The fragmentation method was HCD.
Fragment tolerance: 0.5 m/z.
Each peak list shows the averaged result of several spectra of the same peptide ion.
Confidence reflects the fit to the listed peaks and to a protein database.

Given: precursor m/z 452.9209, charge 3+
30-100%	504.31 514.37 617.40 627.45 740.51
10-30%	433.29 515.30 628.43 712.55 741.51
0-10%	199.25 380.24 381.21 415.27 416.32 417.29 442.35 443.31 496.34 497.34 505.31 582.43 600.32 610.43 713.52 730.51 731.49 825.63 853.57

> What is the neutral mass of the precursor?
The neutral mass is 1355.741 Da, from (m/z − 1.00728) × 3.

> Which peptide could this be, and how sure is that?
- RLEDLLLAEER | 0.99

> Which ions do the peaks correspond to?
415.27 (y3-H2O); 416.32 (y3-NH3); 417.29 (y3-NH3+i); 433.29 (y3); 497.34 (b4-NH3); 504.31 (y4); 505.31 (y4+i); 514.37 (b4); 515.30 (b4+i); 600.32 (y5-NH3); 610.43 (b5-NH3); 617.40 (y5); 627.45 (b5); 628.43 (b5+i); 712.55 (a6 or y6-H2O); 730.51 (y6); 731.49 (y6+i); 740.51 (b6); 741.51 (b6+i); 853.57 (b7)

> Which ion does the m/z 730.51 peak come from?
The ion at m/z 730.51 is y6, corresponding to the last 6 residues (LLAEER), charge 1+.

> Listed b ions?
b4, b5, b6 and b7.

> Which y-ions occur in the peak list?
y3, y4, y5 and y6.